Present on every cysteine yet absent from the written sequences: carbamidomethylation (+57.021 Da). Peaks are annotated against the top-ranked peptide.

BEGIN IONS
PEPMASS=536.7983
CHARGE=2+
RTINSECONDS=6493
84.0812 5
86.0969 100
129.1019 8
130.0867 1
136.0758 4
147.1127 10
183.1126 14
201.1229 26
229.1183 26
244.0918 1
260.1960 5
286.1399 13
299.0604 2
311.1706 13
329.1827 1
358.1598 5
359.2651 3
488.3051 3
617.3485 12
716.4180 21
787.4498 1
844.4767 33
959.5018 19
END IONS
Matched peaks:
y1 +K: 147.1127
y2 +I: 260.1960
y3 +V: 359.2651
y4 +E: 488.3051
y5 +E: 617.3485
y6 +V: 716.4180
y7 +A: 787.4498
y8 +G: 844.4767
y9 +D: 959.5018
b2 +LD: 229.1183
b3 +G: 286.1399
y1-H2O: 129.1019
y1-NH3: 130.0867
a2: 201.1229
int. DGA: 244.0918
int. VEE: 358.1598
imm(K-NH3): 84.0812
imm(L/I): 86.0969
Call: LDGAVEEVIK
Estimated probability: 99%
Modified residues: none; Molecular formula: C47H81N11O17; Monoisotopic mass: 1071.5812 Da; Backbone bonds with an ion: 9 of 9; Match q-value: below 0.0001; Observed mass: 1071.582 Da

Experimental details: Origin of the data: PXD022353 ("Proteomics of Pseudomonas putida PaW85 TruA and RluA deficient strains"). Species of origin: Pseudomonas putida KT2440. Sample details: strain: PaW85 (KT2440 isogenic); material: whole cells; genotype: truA deletion; medium: M9 glucose + casamino acids; time: mid-log phase. The protease here was trypsin. Instrument used: LTQ Orbitrap XL.